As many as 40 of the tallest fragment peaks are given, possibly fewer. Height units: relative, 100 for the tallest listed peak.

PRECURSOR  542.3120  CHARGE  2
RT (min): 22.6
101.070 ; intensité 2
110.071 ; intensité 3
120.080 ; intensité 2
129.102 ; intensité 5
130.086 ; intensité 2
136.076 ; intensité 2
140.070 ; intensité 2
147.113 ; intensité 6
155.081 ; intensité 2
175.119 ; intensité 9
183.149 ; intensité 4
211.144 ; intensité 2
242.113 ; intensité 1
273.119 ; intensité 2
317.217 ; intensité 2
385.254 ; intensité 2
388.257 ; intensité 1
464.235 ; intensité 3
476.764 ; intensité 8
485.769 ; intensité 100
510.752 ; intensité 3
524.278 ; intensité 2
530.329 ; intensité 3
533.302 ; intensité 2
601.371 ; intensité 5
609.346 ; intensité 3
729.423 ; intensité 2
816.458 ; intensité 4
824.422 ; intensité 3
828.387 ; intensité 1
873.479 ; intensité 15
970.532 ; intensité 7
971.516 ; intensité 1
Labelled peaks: 147.113 y1 +K; 317.217 y3 +GL; 388.257 y4 +A; 530.329 y6 +AA; 601.371 y7 +A; 729.423 y8 +Q; 816.458 y9 +S; 873.479 y10 +G; 970.532 y11 +P; 485.769 y11²⁺; 211.144 b2 +IP; 824.422 b10; 129.102 y1-H2O; 130.086 y1-NH3; 476.764 y11-H2O²⁺; 183.149 a2; 533.302 precursor-H2O²⁺; 155.081 int(PG); 242.113 int(PGS); 273.119 int(GSQ); 101.070 imm(Q)
What it could be:
1. IPGSQAAAAGLK 99%
Mods: none; Elemental formula: C47H82N14O15; Calculated monoisotopic mass: 1082.6084 Da; Error: +1.0 ppm; Intensity explained: 84%; Neutral mass: 1082.609 Da; Residues the ladder does not order: none

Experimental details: Recorded for this sample: run type: standard; material: synthetic tryptic peptide pool. Acquired on Orbitrap Fusion ETD with HCD. These are synthetic peptides, not a digest.